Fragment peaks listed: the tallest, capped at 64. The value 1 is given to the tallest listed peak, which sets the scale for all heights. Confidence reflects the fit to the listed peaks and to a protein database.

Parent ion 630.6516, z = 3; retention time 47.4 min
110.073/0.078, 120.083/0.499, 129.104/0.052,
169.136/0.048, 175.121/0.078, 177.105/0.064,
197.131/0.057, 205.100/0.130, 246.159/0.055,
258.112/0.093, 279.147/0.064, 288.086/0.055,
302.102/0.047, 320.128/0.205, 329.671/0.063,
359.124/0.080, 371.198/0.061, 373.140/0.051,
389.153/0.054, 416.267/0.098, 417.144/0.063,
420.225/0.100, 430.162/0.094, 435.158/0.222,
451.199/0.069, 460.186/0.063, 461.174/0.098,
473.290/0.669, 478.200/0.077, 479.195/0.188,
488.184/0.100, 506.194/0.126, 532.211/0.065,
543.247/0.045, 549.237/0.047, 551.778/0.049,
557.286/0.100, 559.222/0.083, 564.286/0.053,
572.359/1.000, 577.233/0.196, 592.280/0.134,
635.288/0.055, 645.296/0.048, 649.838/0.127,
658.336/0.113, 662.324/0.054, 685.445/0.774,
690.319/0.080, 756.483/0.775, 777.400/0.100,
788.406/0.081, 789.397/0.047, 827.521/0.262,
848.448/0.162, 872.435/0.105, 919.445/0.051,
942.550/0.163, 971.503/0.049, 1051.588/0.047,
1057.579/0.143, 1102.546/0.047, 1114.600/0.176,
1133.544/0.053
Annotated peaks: [(175.121, "y1"), (420.225, "y4"), (557.286, "y5"), (279.147, "y5++"), (658.336, "y6"), (329.671, "y6++"), (872.435, "y8"), (971.503, "y9"), (1102.546, "y10"), (551.778, "y10++"), (649.838, "y12++"), (479.195, "b4"), (592.280, "b5"), (788.406, "b7"), (919.445, "b8"), (1133.544, "b10"), (451.199, "a4"), (564.286, "a5"), (110.073, "immonium H")]
Best hit: (pyro)-QETHLPVMVDVTHSTGR (confidence 99%)
Mods: cyclisation to pyroglutamate on the N-terminus | Bonds covered: 10 of 16 | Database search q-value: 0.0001 | Source protein: 3-deoxy-D-arabino-heptulosonate 7-phosphate synthase chorismate mutase-isozyme 3 (aroX, A0A1D2KA86) | Location: 284-300 | Protein's organism: Brochothrix thermosphacta | Neutral mass: 1888.933 Da | Residues whose order the peaks leave open: Q1-H4, P6-V7, S14-G16
Another precursor seems to contribute: FGDDAAIVGGIAR, charge 2, m/z 631.34; its peaks: b2 205.100, y2 246.159, b3 320.128, y4 416.267, b4 435.158, y5 473.290, b5 506.194, y6 572.359, b6 577.233, y7 685.445, b7 690.319, y8 756.483, y9 827.521, y10 942.550, y11 1057.579, y12 1114.600

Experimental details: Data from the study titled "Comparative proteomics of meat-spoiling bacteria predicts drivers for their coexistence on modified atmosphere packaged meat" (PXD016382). The sample: material: bacterial cells; medium: meat simulation medium; time: exponential growth phase. Cleaved with trypsin. Acquisition details: instrument Q Exactive HF-X, fragmentation HCD.